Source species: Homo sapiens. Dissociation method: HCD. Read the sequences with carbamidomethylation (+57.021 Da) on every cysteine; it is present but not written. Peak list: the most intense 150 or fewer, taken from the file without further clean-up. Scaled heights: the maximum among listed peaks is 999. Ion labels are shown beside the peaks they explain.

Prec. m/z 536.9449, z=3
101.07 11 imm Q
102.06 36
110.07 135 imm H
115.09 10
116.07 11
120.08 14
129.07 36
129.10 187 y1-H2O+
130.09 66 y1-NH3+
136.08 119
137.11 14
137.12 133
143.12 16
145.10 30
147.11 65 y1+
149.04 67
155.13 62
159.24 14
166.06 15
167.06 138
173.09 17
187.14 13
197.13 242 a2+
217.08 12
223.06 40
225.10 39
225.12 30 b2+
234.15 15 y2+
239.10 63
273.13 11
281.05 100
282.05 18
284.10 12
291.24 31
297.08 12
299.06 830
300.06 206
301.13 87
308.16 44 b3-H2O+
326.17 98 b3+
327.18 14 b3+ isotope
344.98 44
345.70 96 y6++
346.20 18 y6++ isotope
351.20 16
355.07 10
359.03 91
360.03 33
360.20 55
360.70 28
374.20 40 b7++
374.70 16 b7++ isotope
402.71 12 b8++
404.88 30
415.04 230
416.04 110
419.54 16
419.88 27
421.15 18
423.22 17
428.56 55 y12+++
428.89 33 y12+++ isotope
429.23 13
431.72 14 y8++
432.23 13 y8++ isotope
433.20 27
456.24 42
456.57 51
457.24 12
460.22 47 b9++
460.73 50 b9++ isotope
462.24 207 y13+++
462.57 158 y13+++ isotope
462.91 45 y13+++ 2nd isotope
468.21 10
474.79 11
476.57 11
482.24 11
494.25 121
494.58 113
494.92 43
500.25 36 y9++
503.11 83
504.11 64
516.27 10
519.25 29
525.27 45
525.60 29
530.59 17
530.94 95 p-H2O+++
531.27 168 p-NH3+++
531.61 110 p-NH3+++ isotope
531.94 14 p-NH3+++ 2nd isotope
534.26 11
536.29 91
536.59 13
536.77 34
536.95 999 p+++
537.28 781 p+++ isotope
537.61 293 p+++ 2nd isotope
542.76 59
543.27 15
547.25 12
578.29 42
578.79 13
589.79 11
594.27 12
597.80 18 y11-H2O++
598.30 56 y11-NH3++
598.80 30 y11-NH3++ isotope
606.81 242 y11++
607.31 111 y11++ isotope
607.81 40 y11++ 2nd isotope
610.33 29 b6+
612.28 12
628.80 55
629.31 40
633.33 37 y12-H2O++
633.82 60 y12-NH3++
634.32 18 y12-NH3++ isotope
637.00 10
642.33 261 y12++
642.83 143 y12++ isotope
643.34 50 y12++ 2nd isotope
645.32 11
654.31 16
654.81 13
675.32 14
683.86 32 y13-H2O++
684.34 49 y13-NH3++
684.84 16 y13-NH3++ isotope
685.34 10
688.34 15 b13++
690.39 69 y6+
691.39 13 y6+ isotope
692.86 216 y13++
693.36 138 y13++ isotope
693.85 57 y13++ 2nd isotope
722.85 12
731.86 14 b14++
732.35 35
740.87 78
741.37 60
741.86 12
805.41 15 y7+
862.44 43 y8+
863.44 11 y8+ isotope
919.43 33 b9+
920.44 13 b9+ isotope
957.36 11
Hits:
1) (pyro)-QITAGRHGDSVRNSK	99%
Mods: cyclisation to pyroglutamate on the N-terminus | Formula: C65H109N25O23 | Precursor mass error: +0.0 ppm | Share of listed intensity explained: 58% | From protein: Keratin, type II cytoskeletal 1 (KRT1, P04264) | Taxon: Homo sapiens | Precursor neutral mass: 1607.813 Da | Order not shown by the fragments: Q1-I2, G5-R6, S10-N13